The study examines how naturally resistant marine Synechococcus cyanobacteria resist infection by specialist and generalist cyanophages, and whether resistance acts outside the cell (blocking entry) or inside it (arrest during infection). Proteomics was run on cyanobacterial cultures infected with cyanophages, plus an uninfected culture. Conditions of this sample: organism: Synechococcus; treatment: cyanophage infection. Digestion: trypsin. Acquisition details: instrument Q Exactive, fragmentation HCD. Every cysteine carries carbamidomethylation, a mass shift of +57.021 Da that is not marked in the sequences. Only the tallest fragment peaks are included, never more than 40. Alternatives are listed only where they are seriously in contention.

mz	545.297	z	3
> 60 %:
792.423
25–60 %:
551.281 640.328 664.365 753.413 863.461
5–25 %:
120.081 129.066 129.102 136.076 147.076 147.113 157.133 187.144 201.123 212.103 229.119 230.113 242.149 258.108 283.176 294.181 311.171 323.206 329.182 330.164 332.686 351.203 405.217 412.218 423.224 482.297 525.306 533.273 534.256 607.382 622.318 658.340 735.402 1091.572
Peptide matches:
#1 AGTVTIDLAGAIQEFK | 0.99
Chemical formula: C73H120N18O24
Intensity explained: 85%
Explained peaks: 120.081 [immonium F]; 129.066 [b2]; 129.102 [y1-H2O]; 147.113 [y1]; 201.123 [int TV]; 212.103 [b3-H2O]; 229.119 [int ID]; 230.113 [b3]; 242.149 [int IQ]; 258.108 [int QE]; 294.181 [y2]; 311.171 [b4-H2O]; 329.182 [b4]; 330.164 [int TID]; 332.686 [y5++]; 412.218 [b5-H2O]; 423.224 [y3]; 525.306 [b6-H2O]; 533.273 [y4-H2O]; 534.256 [y4-NH3]; 551.281 [y4]; 640.328 [b7-H2O]; 658.340 [b7]; 664.365 [y5]; 735.402 [y6]; 753.413 [y14++]; 792.423 [y7]; 863.461 [y8]; 1091.572 [y10]